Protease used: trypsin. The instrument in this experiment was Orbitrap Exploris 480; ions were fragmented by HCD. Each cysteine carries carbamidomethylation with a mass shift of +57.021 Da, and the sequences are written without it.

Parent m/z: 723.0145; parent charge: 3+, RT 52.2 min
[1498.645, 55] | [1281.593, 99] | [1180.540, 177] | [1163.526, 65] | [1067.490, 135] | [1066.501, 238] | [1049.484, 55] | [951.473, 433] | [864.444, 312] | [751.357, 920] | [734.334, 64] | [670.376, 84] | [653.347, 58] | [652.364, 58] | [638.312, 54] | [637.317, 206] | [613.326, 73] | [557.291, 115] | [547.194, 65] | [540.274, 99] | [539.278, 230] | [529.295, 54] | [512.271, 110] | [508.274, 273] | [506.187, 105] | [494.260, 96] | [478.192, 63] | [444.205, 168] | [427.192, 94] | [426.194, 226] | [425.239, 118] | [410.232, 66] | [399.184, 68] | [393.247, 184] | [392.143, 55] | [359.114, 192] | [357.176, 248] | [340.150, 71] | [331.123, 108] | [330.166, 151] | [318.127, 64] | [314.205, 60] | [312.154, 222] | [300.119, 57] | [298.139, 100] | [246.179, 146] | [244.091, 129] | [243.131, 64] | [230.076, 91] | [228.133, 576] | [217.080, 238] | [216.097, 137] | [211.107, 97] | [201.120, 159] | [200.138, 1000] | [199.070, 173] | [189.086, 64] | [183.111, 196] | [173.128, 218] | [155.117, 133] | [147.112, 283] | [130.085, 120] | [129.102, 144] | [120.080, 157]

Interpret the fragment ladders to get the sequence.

The precursor appears at m/z 723.0145 with charge 3+; its neutral mass is 2166.022 Da.

Here is the y series, read from the C-terminus and starting from water plus a proton (19.018):
y1 147.112: +128.094 = K
y2 246.179: +99.067 = V
y3 393.247: +147.068 = F
y4 508.274: +115.027 = D
y5 637.317: +129.043 = E
y6 751.357: +114.040 = N
y7 864.444: +113.087 = L/I
y8 951.473: +87.029 = S
y9 1066.501: +115.028 = D
y10 1180.540: +114.039 = N
y11 1281.593: +101.053 = T
MH+ minus the last y ion: 885.44 = an unread stretch

b-ion series, N-terminus onward, starting at 1.007 (a proton):
b2 228.133: +227.126 = a mass that would fit A + R, or L/I + N, or Q + V
b3 357.176: +129.043 = E
b4 444.205: +87.029 = S
b5 557.291: +113.086 = L/I
b6 670.376: +113.085 = L/I

From b 670.376, y 1281.593 and the neutral mass: 216.07 = a mass that would fit D + T, or E + S

Reading, N- to C-terminus: [gap 227.126]ESLL[gap 216.07]TNDSLNEDFVK (unresolved stretches are given as masses). Mass does not tell L from I, so L stands for either.

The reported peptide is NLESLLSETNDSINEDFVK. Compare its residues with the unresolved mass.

227.126 Da is NL, whose residues add up to 227.127.
216.07 Da is SE, whose residues add up to 216.075.
Peptide mass: 2166.033 Da (calculated).

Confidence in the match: secure, 99%
Marked peaks:
120.080: imm. F
129.102: y1-H2O
130.085: y1-NH3
147.112: y1
189.086: int(ES-CO)
199.070: int(ES-H2O)
200.138: a2
211.107: b2-NH3
216.097: int(TN)
217.080: int(ES)
228.133: b2
230.076: int(ND)
243.131: int(LE)
244.091: int(NE)
246.179: y2
300.119: int(SET-H2O)
312.154: int(LES-H2O)
314.205: int(SLL)
318.127: int(SET)
330.166: int(LES)
331.123: int(TND)
340.150: b3-NH3
357.176: b3
392.143: int(EDF)
393.247: y3
426.194: b4-H2O
444.205: b4
506.187: int(NEDF)
508.274: y4
529.295: a5
539.278: b5-H2O
557.291: b5
637.317: y5
652.364: b6-H2O
653.347: b6-NH3
670.376: b6
734.334: y6-NH3
751.357: y6
864.444: y7
951.473: y8
1049.484: y9-NH3
1066.501: y9
1163.526: y10-NH3
1180.540: y10
1281.593: y11